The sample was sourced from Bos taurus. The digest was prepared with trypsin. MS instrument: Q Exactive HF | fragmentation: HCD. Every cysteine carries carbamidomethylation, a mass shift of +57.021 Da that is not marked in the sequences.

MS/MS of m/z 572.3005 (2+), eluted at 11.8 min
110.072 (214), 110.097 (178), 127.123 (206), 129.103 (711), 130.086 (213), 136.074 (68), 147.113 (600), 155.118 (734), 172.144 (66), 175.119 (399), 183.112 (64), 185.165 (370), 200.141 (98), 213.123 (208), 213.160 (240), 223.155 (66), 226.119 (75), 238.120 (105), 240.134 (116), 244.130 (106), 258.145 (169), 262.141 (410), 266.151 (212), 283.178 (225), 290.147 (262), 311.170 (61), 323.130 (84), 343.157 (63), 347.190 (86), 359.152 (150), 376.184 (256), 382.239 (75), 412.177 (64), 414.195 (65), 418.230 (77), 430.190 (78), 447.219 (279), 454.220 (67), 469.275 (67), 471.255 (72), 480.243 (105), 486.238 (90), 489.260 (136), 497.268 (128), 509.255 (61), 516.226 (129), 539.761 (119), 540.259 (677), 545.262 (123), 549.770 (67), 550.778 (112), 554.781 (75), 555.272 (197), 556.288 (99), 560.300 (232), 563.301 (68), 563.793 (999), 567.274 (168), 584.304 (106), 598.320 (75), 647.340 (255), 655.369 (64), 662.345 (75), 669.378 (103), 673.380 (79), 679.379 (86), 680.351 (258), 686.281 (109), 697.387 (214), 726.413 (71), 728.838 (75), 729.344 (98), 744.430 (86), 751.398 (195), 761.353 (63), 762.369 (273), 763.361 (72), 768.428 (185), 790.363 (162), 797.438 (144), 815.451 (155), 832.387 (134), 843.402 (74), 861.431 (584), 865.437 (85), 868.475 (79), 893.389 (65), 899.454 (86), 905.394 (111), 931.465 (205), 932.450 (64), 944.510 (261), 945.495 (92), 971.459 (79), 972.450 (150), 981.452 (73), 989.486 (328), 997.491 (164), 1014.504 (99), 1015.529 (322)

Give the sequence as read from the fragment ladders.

The neutral mass is 1142.586 Da for the 2+ precursor at m/z 572.3005.

y ions read from the C-terminal end; the starting point is water plus a proton (19.018):
y1 147.113: +128.095 = K
y2 262.141: +115.028 = D
y3 376.184: +114.043 = N
y4 447.219: +71.035 = A
y5 560.300: +113.081 = L/I
y6 647.340: +87.040 = S
y7 762.369: +115.029 = D
y8 861.431: +99.062 = V
y9 989.486: +128.055 = Q
From the end of the y ladder to the whole peptide (MH+): 154.11 = K with the terminal +26.02

b series, reading in from the N-terminus, initial value a proton (1.007):
b1 155.118: +154.111 = K with the terminal +26.02
b2 283.178: +128.060 = Q
b3 382.239: +99.061 = V
b4 497.268: +115.029 = D
b5 584.304: +87.036 = S
b6 697.387: +113.083 = L/I
b7 768.428: +71.041 = A
b9 997.491: +229.063 = a gap that may be D + N (this step gives no order)
From the last b ion to the whole peptide (MH+, less water): 128.09 = K

Spectrum assigned to (+26.02)-KQVDSLANDK (calc. 1142.593 Da). Telling L from I takes more than these masses.

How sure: highly likely, 90%
Matched peaks:
- 127.123: a1
- 129.103: y1-H2O
- 130.086: y1-NH3
- 147.113: y1
- 155.118: b1
- 244.130: y2-H2O
- 262.141: y2
- 266.151: b2-NH3
- 283.178: b2
- 359.152: y3-NH3
- 376.184: y3
- 382.239: b3
- 414.195: internal LAND
- 430.190: y4-NH3
- 447.219: y4
- 469.275: a4
- 480.243: b4-NH3
- 486.238: y9-H2O++
- 497.268: b4
- 560.300: y5
- 563.301: prec-H2O++
- 563.793: prec-NH3++
- 567.274: b5-NH3
- 584.304: b5
- 647.340: y6
- 679.379: b6-H2O
- 680.351: b6-NH3
- 697.387: b6
- 751.398: b7-NH3
- 762.369: y7
- 768.428: b7
- 861.431: y8
- 865.437: b8-NH3
- 972.450: y9-NH3
- 989.486: y9
- 997.491: b9